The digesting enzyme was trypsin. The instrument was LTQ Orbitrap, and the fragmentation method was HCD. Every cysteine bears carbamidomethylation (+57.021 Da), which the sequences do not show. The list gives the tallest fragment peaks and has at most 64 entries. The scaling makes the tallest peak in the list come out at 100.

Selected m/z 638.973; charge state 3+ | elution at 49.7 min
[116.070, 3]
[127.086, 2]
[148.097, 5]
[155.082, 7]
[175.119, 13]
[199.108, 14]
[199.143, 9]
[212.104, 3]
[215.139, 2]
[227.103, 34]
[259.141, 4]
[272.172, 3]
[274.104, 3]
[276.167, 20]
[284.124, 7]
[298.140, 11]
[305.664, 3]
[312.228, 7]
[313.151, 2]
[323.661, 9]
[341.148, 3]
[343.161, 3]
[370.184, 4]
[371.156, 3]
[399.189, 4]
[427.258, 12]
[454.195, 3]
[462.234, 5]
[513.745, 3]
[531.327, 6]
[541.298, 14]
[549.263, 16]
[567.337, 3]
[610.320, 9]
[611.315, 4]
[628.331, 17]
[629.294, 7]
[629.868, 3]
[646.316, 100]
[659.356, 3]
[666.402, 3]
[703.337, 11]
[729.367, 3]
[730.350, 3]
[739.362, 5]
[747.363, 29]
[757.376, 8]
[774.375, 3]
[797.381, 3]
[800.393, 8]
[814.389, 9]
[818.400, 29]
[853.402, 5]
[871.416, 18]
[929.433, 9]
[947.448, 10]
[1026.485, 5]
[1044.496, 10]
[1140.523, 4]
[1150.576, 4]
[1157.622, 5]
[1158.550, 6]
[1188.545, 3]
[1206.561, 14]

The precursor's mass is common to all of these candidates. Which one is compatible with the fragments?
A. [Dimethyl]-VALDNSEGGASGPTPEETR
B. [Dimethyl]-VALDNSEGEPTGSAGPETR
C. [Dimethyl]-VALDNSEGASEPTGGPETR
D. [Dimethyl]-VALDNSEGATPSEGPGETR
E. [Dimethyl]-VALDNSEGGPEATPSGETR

Best fit: E

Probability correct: 90%
Fragment assignments: 175.119 (y1); 276.167 (y2); 462.234 (y4); 549.263 (y5); 646.316 (y6); 323.661 (y6 2+); 747.363 (y7); 818.400 (y8); 947.448 (y9); 1044.496 (y10); 1158.550 (y12); 199.143 (b2); 312.228 (b3); 427.258 (b4); 541.298 (b5); 628.331 (b6); 757.376 (b7); 814.389 (b8); 871.416 (b9); 259.141 (y2-NH3); 629.294 (y6-NH3); 800.393 (y8-H2O); 929.433 (y9-H2O); 1026.485 (y10-H2O); 513.745 (y10-H2O 2+); 1140.523 (y12-H2O); 610.320 (b6-H2O); 739.362 (b7-H2O); 853.402 (b9-H2O); 127.086 (int(GP-CO)); 155.082 (int(GP)); 199.108 (int(TP)); 212.104 (int(GGP)); 227.103 (int(PE)); 274.104 (int(SEG)); 284.124 (int(GPE)); 298.140 (int(PEA)); 341.148 (int(EGGP)); 343.161 (int(LDN)); 371.156 (int(PSGE)); 399.189 (int(PEAT))